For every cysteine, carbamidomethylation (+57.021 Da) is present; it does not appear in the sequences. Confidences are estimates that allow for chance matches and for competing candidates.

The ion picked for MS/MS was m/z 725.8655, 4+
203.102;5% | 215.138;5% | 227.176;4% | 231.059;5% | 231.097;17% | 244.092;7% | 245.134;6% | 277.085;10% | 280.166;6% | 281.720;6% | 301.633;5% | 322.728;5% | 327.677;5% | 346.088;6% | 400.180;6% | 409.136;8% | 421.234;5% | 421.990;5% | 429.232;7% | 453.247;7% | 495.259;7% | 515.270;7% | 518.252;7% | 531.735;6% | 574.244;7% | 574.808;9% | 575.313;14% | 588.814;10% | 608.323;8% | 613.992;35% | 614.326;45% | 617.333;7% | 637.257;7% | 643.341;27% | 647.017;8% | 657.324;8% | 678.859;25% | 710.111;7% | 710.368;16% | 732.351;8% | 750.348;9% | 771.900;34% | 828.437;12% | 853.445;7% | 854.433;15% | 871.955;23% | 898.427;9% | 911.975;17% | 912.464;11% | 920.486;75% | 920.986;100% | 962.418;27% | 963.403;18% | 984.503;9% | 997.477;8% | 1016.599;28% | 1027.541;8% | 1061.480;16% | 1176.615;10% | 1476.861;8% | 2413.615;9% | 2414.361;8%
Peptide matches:
  KM[Oxidation]EIVDDDVPSLWAHGFQDRVASIR: 90%
PTMs: oxidation on M2
Formula: C127H198N36O40S
Backbone bonds with an ion: 11 of 24
From protein: Beta-crystallin B3 (Crybb3, Q9JJU9)
Protein positions: 128-152
Taxon: Mus musculus
Measured neutral mass: 2899.433 Da
Stretches of unproven order: K1-V5, G16-R25
Peak identities:
| m/z | ion |
|---|---|
| 346.088 | DDD internal |
| 429.232 | y11³⁺ |
| 574.808 | y10²⁺ |
| 613.992 | y16³⁺ |
| 614.326 | y16³⁺ 13C |
| 617.333 | b5 |
| 643.341 | y11²⁺ |
| 647.017 | y17³⁺ |
| 678.859 | y12²⁺ |
| 732.351 | b6 |
| 771.900 | y13²⁺ |
| 828.437 | y14²⁺ |
| 871.955 | y15²⁺ |
| 911.975 | y16-NH3²⁺ |
| 920.486 | y16²⁺ |
| 920.986 | y16²⁺ 13C |
| 962.418 | b8 |
| 997.477 | b9-CH4SO |
| 1027.541 | y18²⁺ |
| 1061.480 | b9 |

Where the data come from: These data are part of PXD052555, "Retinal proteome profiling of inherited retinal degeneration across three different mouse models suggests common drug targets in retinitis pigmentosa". This sample is of Mus musculus origin. Protease for the digest: trypsin. The spectra come from Q Exactive, and fragmentation was by HCD.